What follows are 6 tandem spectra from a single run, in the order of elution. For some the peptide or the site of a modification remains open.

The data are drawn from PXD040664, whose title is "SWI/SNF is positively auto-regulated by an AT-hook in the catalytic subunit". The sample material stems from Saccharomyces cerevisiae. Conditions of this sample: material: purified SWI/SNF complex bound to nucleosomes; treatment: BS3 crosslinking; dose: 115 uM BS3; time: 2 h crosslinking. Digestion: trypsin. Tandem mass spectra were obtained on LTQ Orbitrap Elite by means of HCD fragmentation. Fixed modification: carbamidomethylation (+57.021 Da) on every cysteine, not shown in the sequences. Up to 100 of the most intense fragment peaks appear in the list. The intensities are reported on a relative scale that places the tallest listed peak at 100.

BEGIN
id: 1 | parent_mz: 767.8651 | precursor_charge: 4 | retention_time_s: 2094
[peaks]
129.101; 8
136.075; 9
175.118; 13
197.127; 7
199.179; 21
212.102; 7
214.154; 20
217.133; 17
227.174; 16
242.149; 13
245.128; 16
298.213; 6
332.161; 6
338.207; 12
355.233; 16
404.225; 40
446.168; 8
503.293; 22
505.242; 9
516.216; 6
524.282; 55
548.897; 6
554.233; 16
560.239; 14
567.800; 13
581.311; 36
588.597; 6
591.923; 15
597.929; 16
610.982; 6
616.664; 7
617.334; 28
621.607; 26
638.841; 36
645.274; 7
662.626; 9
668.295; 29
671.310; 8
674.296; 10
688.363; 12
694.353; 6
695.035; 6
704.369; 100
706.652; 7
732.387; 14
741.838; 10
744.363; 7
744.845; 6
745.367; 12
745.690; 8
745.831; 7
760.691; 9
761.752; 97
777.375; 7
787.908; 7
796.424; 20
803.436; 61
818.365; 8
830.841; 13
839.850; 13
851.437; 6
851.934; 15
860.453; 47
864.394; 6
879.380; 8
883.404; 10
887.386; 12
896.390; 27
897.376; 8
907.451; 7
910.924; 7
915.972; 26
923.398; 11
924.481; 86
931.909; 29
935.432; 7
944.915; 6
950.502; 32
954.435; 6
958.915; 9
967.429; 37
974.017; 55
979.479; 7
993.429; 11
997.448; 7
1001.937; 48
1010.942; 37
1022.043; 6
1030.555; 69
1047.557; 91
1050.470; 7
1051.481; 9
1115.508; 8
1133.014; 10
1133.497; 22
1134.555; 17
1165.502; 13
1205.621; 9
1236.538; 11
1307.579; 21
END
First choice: NPM[Oxidation]SPSEQHSQHNSTLAASPFVSNVSAAR with an M+1 precursor
Est. probability: 99%
Next best: -
Modified residues: oxidation on M3
Matched intensity: 46%
Organism: Saccharomyces cerevisiae
Precursor neutral mass: 3067.431 Da (M+1 peak)
Peak annotations: 175.118 y1; 212.102 b2; 217.133 internal PF-CO; 245.128 internal PF; 332.161 internal SPF; 404.225 y4; 446.168 b4; 503.293 y5; 524.282 y10²⁺; 560.239 b15³⁺; 567.800 y11²⁺; 597.929 b16³⁺; 617.334 y6; 621.607 b17³⁺; 638.841 y13²⁺; 674.296 b19³⁺; 704.369 y7; 706.652 b20³⁺; 803.436 y8; 830.841 b15-H2O²⁺; 839.850 b15²⁺; 887.386 b16-H2O²⁺; 896.390 b16²⁺; 923.398 b17-NH3²⁺; 931.909 b17²⁺; 950.502 y9; 958.915 b18-NH3²⁺; 967.429 b18²⁺; 1001.937 b19-H2O²⁺; 1010.942 b19²⁺; 1047.557 y10; 1050.470 b20-H2O²⁺; 1133.014 b21²⁺; 1205.621 y12

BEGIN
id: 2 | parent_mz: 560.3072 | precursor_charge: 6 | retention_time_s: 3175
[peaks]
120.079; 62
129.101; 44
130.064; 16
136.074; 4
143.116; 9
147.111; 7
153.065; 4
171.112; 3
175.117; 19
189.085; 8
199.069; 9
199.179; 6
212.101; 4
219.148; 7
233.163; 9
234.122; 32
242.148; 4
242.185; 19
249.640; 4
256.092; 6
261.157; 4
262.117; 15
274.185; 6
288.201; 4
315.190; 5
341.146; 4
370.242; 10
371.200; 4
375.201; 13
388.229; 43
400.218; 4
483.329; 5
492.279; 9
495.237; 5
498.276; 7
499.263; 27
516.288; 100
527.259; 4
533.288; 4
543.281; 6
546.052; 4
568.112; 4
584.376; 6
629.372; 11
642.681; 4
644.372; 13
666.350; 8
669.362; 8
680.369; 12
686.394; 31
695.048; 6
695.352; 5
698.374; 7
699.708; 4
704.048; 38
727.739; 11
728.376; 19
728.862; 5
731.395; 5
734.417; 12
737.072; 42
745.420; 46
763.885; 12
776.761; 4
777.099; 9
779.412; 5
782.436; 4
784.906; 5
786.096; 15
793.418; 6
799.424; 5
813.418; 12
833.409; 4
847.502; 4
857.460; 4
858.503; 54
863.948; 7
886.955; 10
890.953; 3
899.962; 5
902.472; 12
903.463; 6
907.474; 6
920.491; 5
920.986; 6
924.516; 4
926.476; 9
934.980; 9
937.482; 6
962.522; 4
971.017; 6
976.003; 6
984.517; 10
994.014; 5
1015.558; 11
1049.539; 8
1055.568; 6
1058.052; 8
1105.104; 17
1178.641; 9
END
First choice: LKQLTPNEIKELEHLHDAVFVN[Deamidated]TGLQNVR
Est. probability: 80%
Next best: LKQLTPNEIKELEHLHDAVFVNTGLQNVR with an M+1 precursor (prob. 5%)
Organism: Saccharomyces cerevisiae
Precursor neutral mass: 3355.800 Da
Peak annotations, assuming the first: 120.079 imm(F); 143.116 internal AV-CO; 171.112 internal AV; 175.117 y1; 212.101 internal PN; 233.163 b4-H2O²⁺; 242.148 internal QL; 242.185 b2; 274.185 y2; 315.190 y5²⁺; 341.146 internal PNE; 370.242 b3; 371.200 y3-NH3; 388.229 y3; 400.218 internal TGLQ; 483.329 b4; 498.276 y4-H2O; 499.263 y4-NH3; 516.288 y4; 584.376 b5; 629.372 y5; 669.362 y6-NH3; 680.369 b17³⁺; 686.394 y6; 704.048 b18³⁺; 737.072 b19³⁺; 786.096 b20³⁺; 857.460 b22³⁺; 902.472 y8; 924.516 b8; 984.517 y9-NH3; 1055.568 b18²⁺; 1105.104 b19²⁺; 1178.641 b20²⁺

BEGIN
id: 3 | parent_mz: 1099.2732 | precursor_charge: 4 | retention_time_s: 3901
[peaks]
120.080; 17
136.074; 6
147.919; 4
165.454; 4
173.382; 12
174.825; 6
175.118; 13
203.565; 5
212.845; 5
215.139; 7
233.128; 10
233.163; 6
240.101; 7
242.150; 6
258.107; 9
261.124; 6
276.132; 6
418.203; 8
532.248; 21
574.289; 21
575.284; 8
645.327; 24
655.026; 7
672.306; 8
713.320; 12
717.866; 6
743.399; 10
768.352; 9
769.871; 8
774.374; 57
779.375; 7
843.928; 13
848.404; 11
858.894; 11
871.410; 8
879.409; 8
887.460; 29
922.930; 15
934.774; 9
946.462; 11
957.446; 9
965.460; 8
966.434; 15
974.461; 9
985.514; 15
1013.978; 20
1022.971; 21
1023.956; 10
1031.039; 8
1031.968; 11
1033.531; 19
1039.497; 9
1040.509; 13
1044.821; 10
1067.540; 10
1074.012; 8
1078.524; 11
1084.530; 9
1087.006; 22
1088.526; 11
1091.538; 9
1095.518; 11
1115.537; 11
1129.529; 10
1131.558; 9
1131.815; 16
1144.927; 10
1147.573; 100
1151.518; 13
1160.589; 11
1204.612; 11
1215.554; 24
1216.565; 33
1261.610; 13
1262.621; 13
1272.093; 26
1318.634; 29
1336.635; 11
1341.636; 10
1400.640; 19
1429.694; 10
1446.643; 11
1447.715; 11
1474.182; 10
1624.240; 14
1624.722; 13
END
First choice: FEDATREQHIDTICQSIQEQIQEFQGNPYIELNQDR with an M+1 precursor
Est. probability: 90%
Next best: FEDATREQHIDTICQSIQEQIQEFQ[Deamidated]GNPYIELNQDR (prob. 5%)
Modified residues: only the fixed ones
Matched intensity: 56%
Organism: Saccharomyces cerevisiae
Precursor neutral mass: 4393.064 Da (M+1 peak)
Peak annotations, assuming the first: 120.080 imm(F); 136.074 imm(Y); 175.118 y1; 215.139 internal TI; 233.128 internal PY-CO; 242.150 internal IQ; 258.107 internal EQ; 261.124 internal PY; 276.132 internal FQ; 418.203 y3; 532.248 y4; 574.289 y9²⁺; 645.327 y5; 713.320 b12-H2O²⁺; 769.871 b13-H2O²⁺; 774.374 y6; 848.404 b21³⁺; 858.894 b14²⁺; 887.460 y7; 922.930 b15²⁺; 966.434 b16²⁺; 1013.978 b17-H2O²⁺; 1022.971 b17²⁺; 1044.821 b26³⁺; 1087.006 b18²⁺; 1147.573 y9; 1151.518 b19²⁺; 1215.554 b20²⁺; 1261.610 y10; 1262.621 y10 M+1; 1272.093 b21²⁺; 1318.634 y11; 1400.640 b23²⁺; 1429.694 y12-NH3; 1474.182 b24²⁺

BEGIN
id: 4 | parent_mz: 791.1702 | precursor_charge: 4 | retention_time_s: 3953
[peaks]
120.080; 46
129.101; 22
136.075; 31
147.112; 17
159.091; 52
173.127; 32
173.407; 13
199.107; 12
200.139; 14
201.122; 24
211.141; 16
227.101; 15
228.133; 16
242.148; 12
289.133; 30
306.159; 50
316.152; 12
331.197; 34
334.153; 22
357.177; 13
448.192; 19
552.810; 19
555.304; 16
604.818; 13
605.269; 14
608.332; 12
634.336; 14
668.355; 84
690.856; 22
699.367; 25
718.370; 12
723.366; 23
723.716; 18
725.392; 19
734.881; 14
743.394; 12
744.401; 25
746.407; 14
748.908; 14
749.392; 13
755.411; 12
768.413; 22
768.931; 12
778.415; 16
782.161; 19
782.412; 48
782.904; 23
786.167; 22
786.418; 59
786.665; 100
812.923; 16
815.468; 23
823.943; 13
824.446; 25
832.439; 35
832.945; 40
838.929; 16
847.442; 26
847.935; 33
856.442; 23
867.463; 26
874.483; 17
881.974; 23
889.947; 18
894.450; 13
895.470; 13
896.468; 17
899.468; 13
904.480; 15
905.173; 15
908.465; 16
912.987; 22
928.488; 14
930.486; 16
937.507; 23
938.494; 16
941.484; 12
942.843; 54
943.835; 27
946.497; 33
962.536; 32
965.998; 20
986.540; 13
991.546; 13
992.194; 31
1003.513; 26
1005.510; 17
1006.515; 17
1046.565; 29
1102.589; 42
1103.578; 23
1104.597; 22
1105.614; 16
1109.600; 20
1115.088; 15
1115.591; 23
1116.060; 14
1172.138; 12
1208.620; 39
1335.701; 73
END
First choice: WFNLEKIHSIEVQSLPEFFTNRIPSK with an M+2 precursor
Est. probability: 99%
Next best: -
Modified residues: none
Matched intensity: 61%
Organism: Saccharomyces cerevisiae
Precursor neutral mass: 3160.652 Da (M+2 peak)
Peak annotations: 120.080 imm(F); 129.101 y1-H2O; 147.112 y1; 159.091 imm(W); 173.127 internal SI-CO; 199.107 internal PE-CO; 200.139 internal NL-CO; 201.122 internal SI; 211.141 internal LP; 227.101 internal PE; 228.133 internal NL; 306.159 a2; 331.197 y3; 334.153 b2; 357.177 internal NLE; 448.192 b3; 555.304 y9²⁺; 668.355 y11²⁺; 690.856 b11-NH3²⁺; 699.367 b11²⁺; 748.908 b12²⁺; 768.413 y13²⁺; 782.412 b19³⁺; 786.167 prec-H2O⁴⁺; 786.418 prec-NH3⁴⁺; 786.665 prec-NH3⁴⁺ M+1; 812.923 b13²⁺; 815.468 y7; 823.943 y14-NH3²⁺; 824.446 y14-NH3²⁺ M+1; 832.439 y14²⁺; 832.945 y14²⁺ M+1; 847.442 b14-H2O²⁺; 847.935 b14-NH3²⁺; 856.442 b14²⁺; 881.974 y15²⁺; 904.480 b15-NH3²⁺; 912.987 b15²⁺; 937.507 y16-H2O²⁺; 942.843 y24³⁺; 943.835 b23³⁺; 946.497 y16²⁺; 962.536 y8; 1046.565 y18²⁺; 1109.600 y9; 1115.088 y19²⁺; 1115.591 y19²⁺ M+1; 1335.701 y11

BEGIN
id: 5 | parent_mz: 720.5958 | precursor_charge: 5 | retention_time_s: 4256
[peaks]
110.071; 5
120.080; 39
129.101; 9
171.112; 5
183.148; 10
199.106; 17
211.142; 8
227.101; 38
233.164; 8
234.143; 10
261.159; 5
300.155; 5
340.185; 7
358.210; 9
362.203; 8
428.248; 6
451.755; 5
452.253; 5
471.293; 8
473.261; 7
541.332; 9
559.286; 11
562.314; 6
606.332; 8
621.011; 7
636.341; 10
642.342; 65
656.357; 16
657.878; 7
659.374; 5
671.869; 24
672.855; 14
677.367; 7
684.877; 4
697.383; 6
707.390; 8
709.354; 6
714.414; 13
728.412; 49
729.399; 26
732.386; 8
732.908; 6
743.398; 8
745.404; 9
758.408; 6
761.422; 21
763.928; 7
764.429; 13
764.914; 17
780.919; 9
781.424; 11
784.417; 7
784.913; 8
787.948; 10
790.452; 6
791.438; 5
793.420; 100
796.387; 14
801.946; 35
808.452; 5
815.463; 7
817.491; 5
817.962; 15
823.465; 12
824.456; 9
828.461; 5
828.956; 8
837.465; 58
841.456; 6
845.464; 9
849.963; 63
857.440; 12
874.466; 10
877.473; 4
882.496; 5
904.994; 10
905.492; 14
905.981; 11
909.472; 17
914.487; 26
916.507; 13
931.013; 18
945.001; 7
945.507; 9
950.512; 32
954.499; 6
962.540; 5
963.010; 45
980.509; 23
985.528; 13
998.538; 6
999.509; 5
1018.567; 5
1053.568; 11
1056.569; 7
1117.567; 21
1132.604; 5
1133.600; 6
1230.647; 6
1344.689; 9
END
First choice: IGEKIDSNKPIFLFAPELGAINLHALSM[Oxidation]SLQSK with an M+1 precursor
Est. probability: 99%
Next best: -
Modified residues: oxidation on M28
Matched intensity: 78%
Organism: Saccharomyces cerevisiae
Precursor neutral mass: 3597.943 Da (M+1 peak)
Peak annotations: 110.071 imm(H); 120.080 imm(F); 129.101 y1-H2O; 171.112 b2; 183.148 internal PI-CO; 199.106 internal PE-CO; 211.142 internal PI; 227.101 internal PE; 233.164 internal IF-CO; 234.143 y2; 261.159 internal IF; 300.155 b3; 340.185 internal PEL; 358.210 internal PIF; 362.203 y3; 428.248 b4; 471.293 internal PIFL; 541.332 b5; 559.286 y10²⁺; 562.314 y5; 642.342 y18³⁺; 656.357 b6; 671.869 b12²⁺; 672.855 y12²⁺; 709.354 y6; 728.412 b13²⁺; 729.399 y13²⁺; 732.386 y7-CH4SO; 732.908 y14-CH4SO²⁺; 743.398 b7; 761.422 y15-CH4SO²⁺; 764.914 y14²⁺; 784.417 y15-H2O²⁺; 784.913 y15-NH3²⁺; 793.420 y15²⁺; 796.387 y7; 801.946 b14²⁺; 817.962 y16-CH4SO²⁺; 828.461 b15-H2O²⁺; 828.956 b15-NH3²⁺; 837.465 b15²⁺; 841.456 y16-NH3²⁺; 849.963 y16²⁺; 857.440 b8; 877.473 b16-NH3²⁺; 905.981 y17-NH3²⁺; 909.472 y8; 914.487 y17²⁺; 916.507 y9-CH4SO; 931.013 y18-CH4SO²⁺; 950.512 b17²⁺; 954.499 y18-NH3²⁺; 963.010 y18²⁺; 980.509 y9; 985.528 b9; 998.538 y19²⁺; 1053.568 y10-CH4SO; 1117.567 y10; 1230.647 y11; 1344.689 y12

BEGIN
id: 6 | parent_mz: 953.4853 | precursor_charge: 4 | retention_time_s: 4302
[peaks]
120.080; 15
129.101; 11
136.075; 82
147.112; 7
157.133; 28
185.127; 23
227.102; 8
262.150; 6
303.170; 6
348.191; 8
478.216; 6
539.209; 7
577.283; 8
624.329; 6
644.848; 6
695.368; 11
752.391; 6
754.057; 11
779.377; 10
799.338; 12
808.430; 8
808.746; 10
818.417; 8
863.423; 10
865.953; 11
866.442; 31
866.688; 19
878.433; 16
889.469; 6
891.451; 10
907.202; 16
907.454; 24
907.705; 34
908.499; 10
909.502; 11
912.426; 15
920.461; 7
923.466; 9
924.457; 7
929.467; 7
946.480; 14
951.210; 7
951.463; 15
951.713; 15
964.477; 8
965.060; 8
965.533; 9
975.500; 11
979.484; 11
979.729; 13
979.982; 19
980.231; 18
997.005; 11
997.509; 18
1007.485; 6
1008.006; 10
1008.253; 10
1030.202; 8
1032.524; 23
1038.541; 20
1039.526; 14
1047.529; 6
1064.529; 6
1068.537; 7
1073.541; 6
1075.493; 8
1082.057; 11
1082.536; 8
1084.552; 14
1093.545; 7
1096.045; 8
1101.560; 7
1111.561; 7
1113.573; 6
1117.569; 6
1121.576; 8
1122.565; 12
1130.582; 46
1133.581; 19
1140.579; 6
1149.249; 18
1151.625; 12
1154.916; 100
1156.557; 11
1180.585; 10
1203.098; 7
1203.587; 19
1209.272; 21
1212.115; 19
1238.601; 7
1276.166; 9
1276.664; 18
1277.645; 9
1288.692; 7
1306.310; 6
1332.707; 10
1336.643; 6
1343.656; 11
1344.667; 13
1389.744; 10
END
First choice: ALYPDYYM[Oxidation]IIKYPVAFDNINTHIETLAYNSLK with an M+1 precursor
Est. probability: 99%
Next best: -
Modified residues: oxidation on M8
Matched intensity: 58%
Organism: Saccharomyces cerevisiae
Precursor neutral mass: 3809.912 Da (M+1 peak)
Peak annotations: 120.080 imm(F); 129.101 y1-H2O; 136.075 imm(Y); 147.112 y1; 157.133 a2; 185.127 b2; 348.191 b3; 539.209 internal YPDY; 624.329 y5; 644.848 y11²⁺; 695.368 y6; 752.391 y13²⁺; 754.057 y20³⁺; 865.953 y15²⁺; 866.442 y29⁴⁺; 866.688 y29⁴⁺ M+1; 907.202 y30⁴⁺; 907.454 y30⁴⁺ M+1; 907.705 y30⁴⁺ M+2; 909.502 y8; 923.466 y16²⁺; 975.500 y25³⁺; 997.005 y17²⁺; 997.509 y17²⁺ M+1; 1032.524 y18²⁺; 1038.541 y9; 1073.541 y19-NH3²⁺; 1082.057 y19²⁺; 1121.576 y20-H2O²⁺; 1122.565 y28³⁺; 1130.582 y20²⁺; 1151.625 y10; 1154.916 y29³⁺; 1203.098 y21-H2O²⁺; 1203.587 y21-NH3²⁺; 1209.272 y30³⁺; 1212.115 y21²⁺; 1276.166 y22²⁺; 1276.664 y22²⁺ M+1; 1288.692 y11; 1332.707 y23²⁺; 1389.744 y12